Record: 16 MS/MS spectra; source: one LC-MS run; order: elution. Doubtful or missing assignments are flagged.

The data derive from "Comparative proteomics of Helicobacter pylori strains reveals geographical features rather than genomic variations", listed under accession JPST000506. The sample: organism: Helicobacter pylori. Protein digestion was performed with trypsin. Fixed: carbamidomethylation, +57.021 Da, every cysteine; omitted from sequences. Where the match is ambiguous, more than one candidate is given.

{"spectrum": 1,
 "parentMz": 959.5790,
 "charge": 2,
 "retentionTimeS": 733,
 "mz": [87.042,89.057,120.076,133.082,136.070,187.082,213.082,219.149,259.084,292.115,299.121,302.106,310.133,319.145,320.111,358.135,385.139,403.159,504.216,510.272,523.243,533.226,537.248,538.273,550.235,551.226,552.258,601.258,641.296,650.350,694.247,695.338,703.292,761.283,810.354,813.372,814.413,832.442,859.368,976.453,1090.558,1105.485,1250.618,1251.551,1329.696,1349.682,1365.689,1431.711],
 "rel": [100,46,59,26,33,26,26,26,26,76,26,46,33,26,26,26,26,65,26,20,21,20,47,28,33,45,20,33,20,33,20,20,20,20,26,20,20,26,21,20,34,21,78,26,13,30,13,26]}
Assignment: no reliable match

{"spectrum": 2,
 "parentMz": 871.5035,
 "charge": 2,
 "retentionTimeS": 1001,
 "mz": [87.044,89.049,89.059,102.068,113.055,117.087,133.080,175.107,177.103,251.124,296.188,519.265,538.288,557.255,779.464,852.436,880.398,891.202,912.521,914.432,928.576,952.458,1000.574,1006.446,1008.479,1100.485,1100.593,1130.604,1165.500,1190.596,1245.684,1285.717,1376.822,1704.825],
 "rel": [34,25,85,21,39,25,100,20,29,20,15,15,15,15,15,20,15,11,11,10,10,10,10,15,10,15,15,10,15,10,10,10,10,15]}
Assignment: not identified

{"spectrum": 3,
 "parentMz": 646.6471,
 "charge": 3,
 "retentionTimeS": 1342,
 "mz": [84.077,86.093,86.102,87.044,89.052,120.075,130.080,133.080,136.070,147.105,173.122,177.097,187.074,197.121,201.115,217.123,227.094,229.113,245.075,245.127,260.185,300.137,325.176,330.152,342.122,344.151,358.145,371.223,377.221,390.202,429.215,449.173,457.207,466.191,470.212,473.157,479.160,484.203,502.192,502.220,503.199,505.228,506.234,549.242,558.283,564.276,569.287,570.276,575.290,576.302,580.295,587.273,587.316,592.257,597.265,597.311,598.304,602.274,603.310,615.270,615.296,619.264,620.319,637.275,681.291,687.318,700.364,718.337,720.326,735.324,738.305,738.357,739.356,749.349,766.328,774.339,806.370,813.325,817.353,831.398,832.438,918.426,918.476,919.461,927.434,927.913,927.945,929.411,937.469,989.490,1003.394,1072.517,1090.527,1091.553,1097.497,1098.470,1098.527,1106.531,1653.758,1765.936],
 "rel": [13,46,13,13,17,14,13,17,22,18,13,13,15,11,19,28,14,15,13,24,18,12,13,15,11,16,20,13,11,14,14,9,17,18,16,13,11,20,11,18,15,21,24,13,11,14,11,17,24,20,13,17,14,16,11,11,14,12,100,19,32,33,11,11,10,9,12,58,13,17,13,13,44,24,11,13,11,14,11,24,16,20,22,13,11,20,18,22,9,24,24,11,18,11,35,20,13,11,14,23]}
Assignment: IMLFDEVTASLDPEMVK
Confidence: 0.99
PTMs: none
Molecular formula: C86H140N18O28S2
Backbone bonds with an ion: 9 of 16
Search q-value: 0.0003
Peak assignments: 377.221 y3, 603.310 y5, 718.337 y6, 918.476 y8, 989.490 y9, 1090.527 y10, 245.127 b2, 620.319 b5, 749.349 b6, 1072.517 y10-H2O, 86.093 imm L/I

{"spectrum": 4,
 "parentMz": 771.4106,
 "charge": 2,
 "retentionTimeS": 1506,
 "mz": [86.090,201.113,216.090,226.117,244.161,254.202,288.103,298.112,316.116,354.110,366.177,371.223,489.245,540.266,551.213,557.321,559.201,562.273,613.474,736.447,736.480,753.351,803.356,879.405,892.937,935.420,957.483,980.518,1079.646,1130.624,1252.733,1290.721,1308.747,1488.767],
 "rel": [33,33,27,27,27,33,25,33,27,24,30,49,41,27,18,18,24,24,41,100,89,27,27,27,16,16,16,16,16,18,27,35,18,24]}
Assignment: no peptide assigned

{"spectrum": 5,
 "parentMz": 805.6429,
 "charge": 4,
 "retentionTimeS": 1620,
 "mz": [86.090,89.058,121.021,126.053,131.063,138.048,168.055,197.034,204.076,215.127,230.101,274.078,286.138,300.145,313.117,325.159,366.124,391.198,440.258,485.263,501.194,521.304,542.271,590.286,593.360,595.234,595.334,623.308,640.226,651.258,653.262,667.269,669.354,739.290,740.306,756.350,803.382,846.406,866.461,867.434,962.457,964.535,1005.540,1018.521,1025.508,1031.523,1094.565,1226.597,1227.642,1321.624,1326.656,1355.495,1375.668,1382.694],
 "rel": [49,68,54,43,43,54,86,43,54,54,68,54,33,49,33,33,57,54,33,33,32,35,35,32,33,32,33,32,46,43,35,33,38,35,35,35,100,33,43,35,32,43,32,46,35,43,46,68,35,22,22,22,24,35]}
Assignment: none found

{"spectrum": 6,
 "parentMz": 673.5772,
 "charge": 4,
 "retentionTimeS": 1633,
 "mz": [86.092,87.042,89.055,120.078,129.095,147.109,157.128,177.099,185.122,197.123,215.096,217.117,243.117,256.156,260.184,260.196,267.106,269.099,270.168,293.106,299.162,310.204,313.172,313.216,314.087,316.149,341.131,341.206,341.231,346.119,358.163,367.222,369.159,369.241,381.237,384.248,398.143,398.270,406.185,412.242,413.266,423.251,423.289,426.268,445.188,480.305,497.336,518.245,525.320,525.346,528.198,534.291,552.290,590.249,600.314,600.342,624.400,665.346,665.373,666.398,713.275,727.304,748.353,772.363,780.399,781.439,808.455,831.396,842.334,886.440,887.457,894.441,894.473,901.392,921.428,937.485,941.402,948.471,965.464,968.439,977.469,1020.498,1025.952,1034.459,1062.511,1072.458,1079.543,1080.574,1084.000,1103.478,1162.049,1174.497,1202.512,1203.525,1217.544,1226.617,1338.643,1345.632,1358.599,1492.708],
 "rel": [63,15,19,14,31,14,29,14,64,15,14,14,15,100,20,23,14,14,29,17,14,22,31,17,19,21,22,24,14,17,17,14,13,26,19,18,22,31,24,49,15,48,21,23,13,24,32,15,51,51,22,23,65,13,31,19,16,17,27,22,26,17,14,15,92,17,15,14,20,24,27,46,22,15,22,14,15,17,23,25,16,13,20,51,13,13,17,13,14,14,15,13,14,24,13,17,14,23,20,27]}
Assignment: LAALGVVDSEIMHEFNANDLEYLK
Confidence: 0.90
PTMs: none
Molecular formula: C120H187N29O39S
Backbone bonds with an ion: 10 of 23
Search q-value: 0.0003
Protein match: Isoleucine--tRNA ligase (ileS, A0AB74KNG8)
Peak assignments: 260.196 y2, 780.399 y6, 894.441 y7, 1079.543 y9, 1226.617 y10, 1492.708 y12, 1034.459 y17++, 1084.000 y18++, 1162.049 y20++, 426.268 b5, 525.346 b6, 624.400 b7, 534.291 y4-H2O, 948.471 y8-NH3, 1062.511 y9-NH3, 1338.643 y11-NH3, 968.439 y16-NH3++, 1025.952 y17-NH3++, 808.455 b9-H2O, 937.485 b10-H2O, 358.163 internal-DLE, 445.188 internal-DSEI, 120.078 imm F

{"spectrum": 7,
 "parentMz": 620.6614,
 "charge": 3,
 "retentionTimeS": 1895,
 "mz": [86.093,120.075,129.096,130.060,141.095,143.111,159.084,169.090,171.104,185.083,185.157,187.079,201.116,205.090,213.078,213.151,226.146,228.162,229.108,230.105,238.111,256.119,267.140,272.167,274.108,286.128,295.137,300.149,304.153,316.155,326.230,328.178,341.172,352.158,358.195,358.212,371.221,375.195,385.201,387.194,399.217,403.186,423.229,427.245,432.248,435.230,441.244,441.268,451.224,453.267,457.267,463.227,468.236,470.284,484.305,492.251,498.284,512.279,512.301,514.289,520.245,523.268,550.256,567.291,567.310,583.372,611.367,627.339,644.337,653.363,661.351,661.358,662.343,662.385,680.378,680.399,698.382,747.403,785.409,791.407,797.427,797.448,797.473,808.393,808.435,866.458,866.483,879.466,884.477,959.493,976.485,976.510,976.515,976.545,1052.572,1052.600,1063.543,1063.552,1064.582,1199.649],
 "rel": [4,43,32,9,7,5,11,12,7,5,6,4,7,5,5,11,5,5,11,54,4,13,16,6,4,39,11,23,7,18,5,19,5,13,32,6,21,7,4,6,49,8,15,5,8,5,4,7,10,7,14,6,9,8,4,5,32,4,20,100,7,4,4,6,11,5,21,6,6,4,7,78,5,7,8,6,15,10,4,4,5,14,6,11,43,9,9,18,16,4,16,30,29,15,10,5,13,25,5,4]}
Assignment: [+42.0106]-GTVVVGELPAGGPRSFFK
Confidence: 0.90
PTMs: acetylation on the N-terminus
Molecular formula: C86H134N22O24
Backbone bonds with an ion: 5 of 17
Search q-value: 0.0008
Protein match: Cytotoxin-associated protein (cagA, A2RBN0)
Peak assignments: 441.244 y3, 1063.552 y10, 300.149 b3, 399.217 b4, 498.284 b5, 797.427 b8, 644.337 y12-H2O++, 371.221 a4

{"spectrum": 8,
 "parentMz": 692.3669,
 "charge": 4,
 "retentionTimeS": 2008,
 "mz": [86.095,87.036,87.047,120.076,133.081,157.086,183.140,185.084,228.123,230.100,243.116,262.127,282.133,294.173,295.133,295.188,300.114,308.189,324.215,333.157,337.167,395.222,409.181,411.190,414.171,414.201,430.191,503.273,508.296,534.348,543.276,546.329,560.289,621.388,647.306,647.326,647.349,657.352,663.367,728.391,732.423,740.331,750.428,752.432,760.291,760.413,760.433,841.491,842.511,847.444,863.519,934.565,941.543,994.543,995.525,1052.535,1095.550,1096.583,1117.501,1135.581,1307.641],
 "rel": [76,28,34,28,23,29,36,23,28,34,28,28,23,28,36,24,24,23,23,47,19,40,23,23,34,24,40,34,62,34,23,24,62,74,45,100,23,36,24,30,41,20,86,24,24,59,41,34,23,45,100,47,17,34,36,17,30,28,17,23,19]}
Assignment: SPPLLLEIANPSQTPITFSLSGGIADK
Confidence: 0.90
PTMs: none
Molecular formula: C125H204N30O40
Backbone bonds with an ion: 11 of 26
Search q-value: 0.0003
Peak assignments: 503.273 y5, 560.289 y6, 647.326 y7, 760.413 y8, 847.444 y9, 1095.550 y11, 395.222 b4, 508.296 b5, 621.388 b6, 750.428 b7, 863.519 b8, 543.276 y6-NH3, 732.423 b7-H2O, 308.189 internal-PPL, 86.095 imm L/I, 120.076 imm F

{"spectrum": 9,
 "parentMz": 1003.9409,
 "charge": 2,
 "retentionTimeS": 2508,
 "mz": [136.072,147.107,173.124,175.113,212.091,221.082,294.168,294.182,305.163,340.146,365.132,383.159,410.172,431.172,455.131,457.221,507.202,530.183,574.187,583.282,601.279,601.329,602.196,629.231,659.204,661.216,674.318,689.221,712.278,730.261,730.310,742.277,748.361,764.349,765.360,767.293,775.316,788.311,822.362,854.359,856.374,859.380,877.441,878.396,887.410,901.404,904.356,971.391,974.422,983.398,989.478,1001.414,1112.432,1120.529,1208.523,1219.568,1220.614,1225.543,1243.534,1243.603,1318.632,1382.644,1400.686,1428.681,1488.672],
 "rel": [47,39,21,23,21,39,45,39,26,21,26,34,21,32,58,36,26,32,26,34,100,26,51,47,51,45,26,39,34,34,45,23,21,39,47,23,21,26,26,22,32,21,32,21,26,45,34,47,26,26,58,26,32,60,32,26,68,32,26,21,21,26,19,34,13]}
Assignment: unidentified

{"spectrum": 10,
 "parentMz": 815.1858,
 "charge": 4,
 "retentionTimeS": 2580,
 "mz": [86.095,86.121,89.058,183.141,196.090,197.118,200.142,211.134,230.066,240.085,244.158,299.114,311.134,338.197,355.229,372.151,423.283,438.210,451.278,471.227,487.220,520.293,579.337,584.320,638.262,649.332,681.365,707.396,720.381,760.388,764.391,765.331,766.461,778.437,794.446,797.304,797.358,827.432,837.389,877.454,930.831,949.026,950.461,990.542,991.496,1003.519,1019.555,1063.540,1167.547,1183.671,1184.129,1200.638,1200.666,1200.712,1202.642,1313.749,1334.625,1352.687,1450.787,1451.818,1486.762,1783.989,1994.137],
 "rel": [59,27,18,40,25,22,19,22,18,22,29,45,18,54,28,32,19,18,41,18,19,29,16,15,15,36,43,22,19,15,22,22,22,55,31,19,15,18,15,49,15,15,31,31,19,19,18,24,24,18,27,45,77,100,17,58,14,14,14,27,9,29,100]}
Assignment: [-17.0265]-QILIQQALGSNDPIVYAHLPIILDETSGKK
Confidence: 0.90
PTMs: cyclisation to pyroglutamate on the N-terminus
Molecular formula: C148H241N37O45
Backbone bonds with an ion: 13 of 29
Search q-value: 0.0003
Protein match: GlutamylGlutaminyl-tRNA synthetase (gltX2, Q9ZLJ1)
Peak assignments: 764.391 y7, 877.454 y8, 990.542 y9, 1200.666 y11, 1313.749 y12, 1450.787 y13, 1783.989 y16, 949.026 y17++, 1994.137 y18, 1184.129 y22++, 827.432 y23+++, 579.337 b5, 707.396 b6, 778.437 b7, 1183.671 y11-NH3, 355.229 internal-LIQ, 471.227 internal-VYAH, 681.365 internal-PIVYAH, 86.095 imm L/I

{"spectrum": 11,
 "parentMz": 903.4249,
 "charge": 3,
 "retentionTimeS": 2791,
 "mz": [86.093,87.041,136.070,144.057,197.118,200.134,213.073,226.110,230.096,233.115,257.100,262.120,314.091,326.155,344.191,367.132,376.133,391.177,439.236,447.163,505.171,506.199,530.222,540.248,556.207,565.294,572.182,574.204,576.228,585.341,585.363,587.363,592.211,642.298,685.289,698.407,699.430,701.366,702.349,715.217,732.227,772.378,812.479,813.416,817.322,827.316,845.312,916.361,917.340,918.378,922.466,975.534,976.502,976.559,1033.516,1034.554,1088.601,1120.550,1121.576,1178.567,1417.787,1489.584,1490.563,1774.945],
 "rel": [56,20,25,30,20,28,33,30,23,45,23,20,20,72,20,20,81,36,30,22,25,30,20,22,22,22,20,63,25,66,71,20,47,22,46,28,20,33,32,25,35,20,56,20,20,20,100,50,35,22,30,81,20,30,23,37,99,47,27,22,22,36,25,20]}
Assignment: CPNCEAIAPYDESLLYNLPDLLK
Confidence: 0.90
PTMs: only the fixed ones
Molecular formula: C120H186N28O39S2
Backbone bonds with an ion: 7 of 22
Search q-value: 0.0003
Protein match: Phosphoethanolamine transferase EptA (eptA, O24867)
Peak assignments: 585.363 y5, 812.479 y7, 975.534 y8, 1417.787 y12, 732.227 b6, 845.312 b7, 916.361 b8, 1774.945 y15-H2O, 715.217 b6-NH3, 827.316 b7-H2O, 1489.584 b13-H2O, 1490.563 b13-NH3, 230.096 a2, 817.322 a7, 685.289 internal-PNCEAI, 86.093 imm L/I

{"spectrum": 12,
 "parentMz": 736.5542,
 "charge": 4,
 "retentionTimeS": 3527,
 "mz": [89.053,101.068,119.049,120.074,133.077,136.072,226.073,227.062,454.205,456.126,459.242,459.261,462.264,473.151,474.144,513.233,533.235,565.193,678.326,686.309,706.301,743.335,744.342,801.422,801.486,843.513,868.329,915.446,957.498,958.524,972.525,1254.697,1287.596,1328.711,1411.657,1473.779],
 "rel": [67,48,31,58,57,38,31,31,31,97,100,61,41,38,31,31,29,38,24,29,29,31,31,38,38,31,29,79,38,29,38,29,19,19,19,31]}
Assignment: unknown

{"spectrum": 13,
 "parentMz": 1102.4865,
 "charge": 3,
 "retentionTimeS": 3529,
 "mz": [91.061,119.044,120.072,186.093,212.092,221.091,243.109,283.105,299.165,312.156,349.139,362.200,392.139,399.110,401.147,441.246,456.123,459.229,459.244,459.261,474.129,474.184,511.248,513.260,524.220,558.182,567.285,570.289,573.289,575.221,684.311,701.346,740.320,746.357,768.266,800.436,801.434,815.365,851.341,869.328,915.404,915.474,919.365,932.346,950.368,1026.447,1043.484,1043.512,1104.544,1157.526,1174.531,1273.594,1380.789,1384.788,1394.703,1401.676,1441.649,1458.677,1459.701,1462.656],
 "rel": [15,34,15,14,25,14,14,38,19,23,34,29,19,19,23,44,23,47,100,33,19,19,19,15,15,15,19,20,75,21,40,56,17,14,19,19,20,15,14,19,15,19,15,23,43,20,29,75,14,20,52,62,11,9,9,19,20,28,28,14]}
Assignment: unknown

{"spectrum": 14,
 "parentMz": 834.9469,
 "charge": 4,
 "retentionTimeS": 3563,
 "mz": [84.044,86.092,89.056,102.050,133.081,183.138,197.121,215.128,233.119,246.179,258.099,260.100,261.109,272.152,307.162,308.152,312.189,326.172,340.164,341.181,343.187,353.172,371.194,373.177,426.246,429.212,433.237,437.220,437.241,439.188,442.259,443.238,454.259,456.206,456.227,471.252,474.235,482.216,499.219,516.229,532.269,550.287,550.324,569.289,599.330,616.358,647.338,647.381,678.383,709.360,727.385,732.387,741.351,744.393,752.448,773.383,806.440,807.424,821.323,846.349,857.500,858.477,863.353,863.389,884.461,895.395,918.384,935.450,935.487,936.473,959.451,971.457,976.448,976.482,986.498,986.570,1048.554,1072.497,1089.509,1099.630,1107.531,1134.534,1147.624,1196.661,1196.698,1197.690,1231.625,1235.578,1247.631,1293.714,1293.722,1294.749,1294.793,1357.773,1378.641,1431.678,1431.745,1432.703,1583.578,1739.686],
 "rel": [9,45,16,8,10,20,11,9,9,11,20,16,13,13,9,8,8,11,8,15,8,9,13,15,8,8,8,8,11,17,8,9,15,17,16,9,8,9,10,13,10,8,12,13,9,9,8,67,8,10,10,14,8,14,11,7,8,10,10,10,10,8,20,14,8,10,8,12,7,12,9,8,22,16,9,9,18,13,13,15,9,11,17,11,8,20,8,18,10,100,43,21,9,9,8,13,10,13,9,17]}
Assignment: SAIPYSISSNNIMQITIPIPPLEIQQEIVK
Confidence: 0.90
PTMs: none
Molecular formula: C151H250N36O46S
Backbone bonds with an ion: 13 of 29
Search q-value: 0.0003
Peak assignments: 246.179 y2, 616.358 y5, 857.500 y7, 986.570 y8, 1099.630 y9, 550.324 y9++, 1196.698 y10, 1293.722 y11, 647.381 y11++, 752.448 y13++, 532.269 b5, 732.387 b7, 1134.534 b11, 1247.631 b12, 1378.641 b13, 599.330 y5-NH3, 727.385 y6-NH3, 84.044 imm E-H2O

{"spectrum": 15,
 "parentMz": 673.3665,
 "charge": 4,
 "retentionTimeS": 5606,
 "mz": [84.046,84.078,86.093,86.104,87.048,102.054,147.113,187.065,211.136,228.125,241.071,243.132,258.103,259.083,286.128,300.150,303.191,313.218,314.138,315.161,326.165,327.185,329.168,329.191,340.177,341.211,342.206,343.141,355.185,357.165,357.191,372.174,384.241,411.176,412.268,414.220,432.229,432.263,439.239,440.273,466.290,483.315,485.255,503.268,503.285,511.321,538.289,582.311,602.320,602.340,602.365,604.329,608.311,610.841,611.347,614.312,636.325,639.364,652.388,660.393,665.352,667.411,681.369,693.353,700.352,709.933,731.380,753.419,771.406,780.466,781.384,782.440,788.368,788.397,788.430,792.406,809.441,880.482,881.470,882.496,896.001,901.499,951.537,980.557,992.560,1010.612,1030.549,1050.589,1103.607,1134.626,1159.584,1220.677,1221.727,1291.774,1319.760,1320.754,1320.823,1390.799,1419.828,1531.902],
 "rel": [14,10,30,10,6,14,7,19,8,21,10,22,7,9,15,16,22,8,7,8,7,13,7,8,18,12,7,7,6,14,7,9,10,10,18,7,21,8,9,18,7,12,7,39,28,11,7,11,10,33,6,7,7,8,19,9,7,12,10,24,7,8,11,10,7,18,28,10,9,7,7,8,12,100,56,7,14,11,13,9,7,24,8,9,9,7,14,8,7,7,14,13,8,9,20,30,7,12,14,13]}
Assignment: VGLGLAQNKPLEVVLEELGEVAEGVK
Confidence: 0.99
PTMs: none
Molecular formula: C120H204N30O39
Backbone bonds with an ion: 13 of 25
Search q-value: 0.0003
Protein match: Glycerol-3-phosphate dehydrogenase [NAD(P)+] (gpsA, O25614)
Peak assignments: 147.113 y1, 503.285 y5, 602.340 y6, 731.380 y7, 788.430 y8, 901.499 y9, 1030.549 y10, 1159.584 y11, 511.321 b6, 753.419 b8, 1220.677 b12, 1319.760 b13, 660.393 b13++, 709.933 b14++, 1531.902 b15, 980.557 b19++, 357.191 y7-H2O++, 432.263 b9-H2O++, 1291.774 a13, 372.174 internal-LEE, 102.054 imm E, 1320.754 b13 isotope

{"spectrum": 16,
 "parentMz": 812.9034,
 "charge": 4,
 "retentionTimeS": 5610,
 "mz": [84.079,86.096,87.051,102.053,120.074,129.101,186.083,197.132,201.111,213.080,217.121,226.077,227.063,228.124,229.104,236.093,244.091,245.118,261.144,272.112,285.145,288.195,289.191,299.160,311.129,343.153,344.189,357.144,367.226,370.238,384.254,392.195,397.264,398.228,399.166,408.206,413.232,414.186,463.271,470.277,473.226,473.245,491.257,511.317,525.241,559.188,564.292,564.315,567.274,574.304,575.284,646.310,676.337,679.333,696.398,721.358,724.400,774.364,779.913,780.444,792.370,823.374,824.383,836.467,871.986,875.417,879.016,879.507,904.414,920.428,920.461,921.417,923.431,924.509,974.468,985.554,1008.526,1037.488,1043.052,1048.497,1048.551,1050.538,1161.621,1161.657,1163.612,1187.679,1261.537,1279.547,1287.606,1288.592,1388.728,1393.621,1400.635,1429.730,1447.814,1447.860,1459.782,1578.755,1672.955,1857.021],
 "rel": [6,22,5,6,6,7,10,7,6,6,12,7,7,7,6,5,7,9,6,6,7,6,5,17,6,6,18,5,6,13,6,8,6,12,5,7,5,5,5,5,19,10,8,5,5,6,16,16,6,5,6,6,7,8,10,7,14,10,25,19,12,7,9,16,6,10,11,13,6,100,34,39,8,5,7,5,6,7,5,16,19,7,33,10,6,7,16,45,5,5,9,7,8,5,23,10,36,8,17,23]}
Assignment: FPFVETAENEDLNAIVANILKPSGDFEIR
Confidence: 0.98
PTMs: none
Molecular formula: C147H226N36O47
Backbone bonds with an ion: 15 of 28
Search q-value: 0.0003
Protein match: Protein translocase subunit SecF (secF, O26073)
Peak assignments: 564.315 y4, 679.333 y5, 920.461 y8, 1048.551 y9, 1161.621 y10, 1388.728 y12, 1459.782 y13, 836.467 y15++, 871.986 y16++, 1857.021 y17, 985.554 y18++, 1043.052 y19++, 392.195 b3, 491.257 b4, 721.358 b6, 1279.547 b11, 1261.537 b11-H2O, 463.271 a4, 84.079 imm K-NH3, 86.096 imm L/I